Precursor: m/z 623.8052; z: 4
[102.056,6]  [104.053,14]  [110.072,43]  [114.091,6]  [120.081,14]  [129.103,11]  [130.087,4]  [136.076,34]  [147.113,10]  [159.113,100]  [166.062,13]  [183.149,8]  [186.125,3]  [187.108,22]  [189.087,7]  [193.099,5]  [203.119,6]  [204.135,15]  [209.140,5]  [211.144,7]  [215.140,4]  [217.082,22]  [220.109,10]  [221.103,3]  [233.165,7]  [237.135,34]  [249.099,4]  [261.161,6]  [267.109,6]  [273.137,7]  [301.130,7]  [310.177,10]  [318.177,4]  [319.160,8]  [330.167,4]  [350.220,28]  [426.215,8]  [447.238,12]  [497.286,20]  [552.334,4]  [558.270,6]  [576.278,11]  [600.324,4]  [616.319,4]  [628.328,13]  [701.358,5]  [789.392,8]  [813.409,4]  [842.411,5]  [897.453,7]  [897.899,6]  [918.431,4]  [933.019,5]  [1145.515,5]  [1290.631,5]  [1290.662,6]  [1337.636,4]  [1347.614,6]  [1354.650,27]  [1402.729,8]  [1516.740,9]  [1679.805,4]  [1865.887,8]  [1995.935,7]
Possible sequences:
1) VHLFMAGGYDDRVLENVEHYK: 99%
Chemical formula: C112H166N30O33S | Calculated monoisotopic mass: 2491.1954 Da | Error: -1.5 ppm | Matched intensity: 50% | Protein's organism: Rattus norvegicus
Interpreted peaks: 102.056: Imm-E; 104.053: Imm-M; 110.072: Imm-H; 120.081: Imm-F; 129.103: y1-H2O; 130.087: y1-NH3; 136.076: Imm-Y; 147.113: y1; 209.140: a2; 233.165: int. LF-CO; 237.135: b2; 249.099: int. EH-H2O; 261.161: int. LF; 267.109: int. EH; 273.137: int. HY-CO; 301.130: int. HY; 310.177: y2; 350.220: b3; 447.238: y3; 497.286: b4; 558.270: y4-H2O; 576.278: y4; 628.328: b5; 701.358: y11(2+); 789.392: y6; 813.409: b8; 918.431: y7; 1516.740: y12; 1679.805: y13; 1995.935: y17

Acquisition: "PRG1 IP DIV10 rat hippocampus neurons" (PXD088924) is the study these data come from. Source species: Rattus norvegicus. Endogenous PRG1 (PLPPR4) was immunoprecipitated from primary rat hippocampal neurons at 10 days in vitro to find co-purifying proteins. Four acquisitions compare anti-PRG1 with mouse IgG isotype control immunoprecipitations, each with and without added CaCl2. Sample details: material: primary hippocampal neurons, immunoprecipitate; time: 10 days in vitro. Protease for the digest: trypsin. The spectra were recorded on Q Exactive HF-X. Processing: isotope clusters collapsed and converted to charge 1; other peaks left as measured.